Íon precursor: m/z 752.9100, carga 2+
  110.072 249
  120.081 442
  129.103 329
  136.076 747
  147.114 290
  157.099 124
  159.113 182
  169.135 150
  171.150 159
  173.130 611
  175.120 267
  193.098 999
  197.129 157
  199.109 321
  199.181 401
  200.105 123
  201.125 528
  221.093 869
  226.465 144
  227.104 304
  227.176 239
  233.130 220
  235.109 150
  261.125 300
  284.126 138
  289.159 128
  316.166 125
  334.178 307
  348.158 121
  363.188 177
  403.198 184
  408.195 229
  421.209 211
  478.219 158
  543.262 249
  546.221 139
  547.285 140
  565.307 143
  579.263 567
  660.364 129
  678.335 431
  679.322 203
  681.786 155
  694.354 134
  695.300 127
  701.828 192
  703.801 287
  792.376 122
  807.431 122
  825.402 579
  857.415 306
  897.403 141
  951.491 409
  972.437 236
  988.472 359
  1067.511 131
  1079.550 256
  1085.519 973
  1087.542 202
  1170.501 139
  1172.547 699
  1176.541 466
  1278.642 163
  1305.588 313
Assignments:
120.081 → imm(F)
175.120 → y1
199.181 → a2
227.176 → b2
547.285 → y5
660.364 → y6
807.431 → y7
951.491 → y9
1079.550 → y10
1278.642 → y12
Best candidate: LIAQQGSFLSDVAR
Match confidence: 0.90
PTMs: none
Monoisotopic mass: 1503.8045 Da
Error: +0.6 ppm
Share of listed intensity explained: 14%
Cleavages seen: 7 of 13
Another precursor seems to contribute: GYISPYFVTDSEK, 2+, precursor 753.36. Ions: y1 147.114, b2 221.093, b3 334.178, y3 363.188, b4 421.209, y5 579.263, y6 678.335, y7 825.402, y9 1085.519, y10 1172.547

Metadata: Proteolysis was carried out with trypsin. Fragmentation mode: HCD.